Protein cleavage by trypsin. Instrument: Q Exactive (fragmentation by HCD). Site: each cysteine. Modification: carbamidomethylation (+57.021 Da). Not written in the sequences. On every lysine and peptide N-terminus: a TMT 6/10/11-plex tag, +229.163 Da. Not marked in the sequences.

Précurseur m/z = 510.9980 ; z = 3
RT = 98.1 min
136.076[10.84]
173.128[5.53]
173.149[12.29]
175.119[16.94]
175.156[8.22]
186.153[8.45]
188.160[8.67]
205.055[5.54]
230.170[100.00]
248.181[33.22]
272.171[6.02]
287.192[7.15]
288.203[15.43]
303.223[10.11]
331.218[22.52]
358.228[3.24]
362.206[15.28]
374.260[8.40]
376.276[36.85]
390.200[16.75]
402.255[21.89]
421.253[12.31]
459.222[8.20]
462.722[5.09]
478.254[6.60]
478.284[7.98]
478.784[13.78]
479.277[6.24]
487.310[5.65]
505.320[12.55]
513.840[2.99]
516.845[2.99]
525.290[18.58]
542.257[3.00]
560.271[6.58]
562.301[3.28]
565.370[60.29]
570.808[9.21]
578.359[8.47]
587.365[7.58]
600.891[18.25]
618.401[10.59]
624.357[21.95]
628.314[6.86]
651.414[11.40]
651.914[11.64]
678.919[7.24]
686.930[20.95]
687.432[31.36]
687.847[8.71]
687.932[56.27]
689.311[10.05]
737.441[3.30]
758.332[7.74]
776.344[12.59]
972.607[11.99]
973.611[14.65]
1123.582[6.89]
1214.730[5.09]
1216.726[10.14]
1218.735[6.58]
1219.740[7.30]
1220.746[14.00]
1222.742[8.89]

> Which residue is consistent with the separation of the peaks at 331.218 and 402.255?
Spacing 71.037 -> alanine (A), residue mass 71.037.

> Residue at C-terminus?
That is lysine (K).

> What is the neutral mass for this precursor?
That works out to 1529.972 Da: (m/z − 1.00728) × 3.

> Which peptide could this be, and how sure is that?
TAPGKIEK
Assignment confidence: 0.99

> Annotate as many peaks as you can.
230.170	cleaved tag
565.370	y6++
376.276	y1
331.218	b1
402.255	b2
600.891	y7++
505.320	y2
618.401	y3
303.223	a1
578.359	b7++
374.260	a2
487.310	y2-H2O
516.845	y5++
513.840	b6++

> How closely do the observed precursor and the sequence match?
-1.8 ppm, based on a calculated m/z of 510.9989.

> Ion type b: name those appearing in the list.
b1, b2, b6 and b7.

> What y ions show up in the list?
y1, y2, y3, y5, y6 and y7.